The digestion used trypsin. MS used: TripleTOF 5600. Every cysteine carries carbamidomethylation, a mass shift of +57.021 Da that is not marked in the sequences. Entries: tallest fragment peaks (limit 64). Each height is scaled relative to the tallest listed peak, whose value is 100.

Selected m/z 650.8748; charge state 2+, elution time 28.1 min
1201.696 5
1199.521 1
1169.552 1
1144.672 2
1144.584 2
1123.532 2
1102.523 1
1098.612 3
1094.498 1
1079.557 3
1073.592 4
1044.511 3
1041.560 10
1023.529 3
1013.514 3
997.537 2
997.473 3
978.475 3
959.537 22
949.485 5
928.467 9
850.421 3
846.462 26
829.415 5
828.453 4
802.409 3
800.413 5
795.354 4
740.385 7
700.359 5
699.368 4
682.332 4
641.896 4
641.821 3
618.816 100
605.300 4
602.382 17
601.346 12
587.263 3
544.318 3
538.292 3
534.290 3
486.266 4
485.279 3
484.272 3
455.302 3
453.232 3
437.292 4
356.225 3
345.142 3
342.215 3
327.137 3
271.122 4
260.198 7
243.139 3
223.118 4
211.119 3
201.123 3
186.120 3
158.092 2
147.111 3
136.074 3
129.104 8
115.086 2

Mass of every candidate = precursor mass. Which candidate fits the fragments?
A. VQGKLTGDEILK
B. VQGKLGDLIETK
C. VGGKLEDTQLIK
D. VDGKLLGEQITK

Option C: VGGKLEDTQLIK. Match counts for b and y ions: 6 for A, 3 for B, 15 for C and 3 for D.

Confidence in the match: confident, 99%
Peaks accounted for: 129.104: a2; 147.111: y1; 260.198: y2; 342.215: b4; 345.142: int(DTQ); 437.292: b5-H2O; 455.302: b5; 544.318: y9^2; 601.346: y11^2; 602.382: y5; 682.332: b7-NH3; 699.368: b7; 800.413: b8; 828.453: y7-H2O; 829.415: y7-NH3; 846.462: y7; 928.467: b9; 959.537: y8; 1023.529: b10-H2O; 1041.560: b10; 1144.672: y10; 1201.696: y11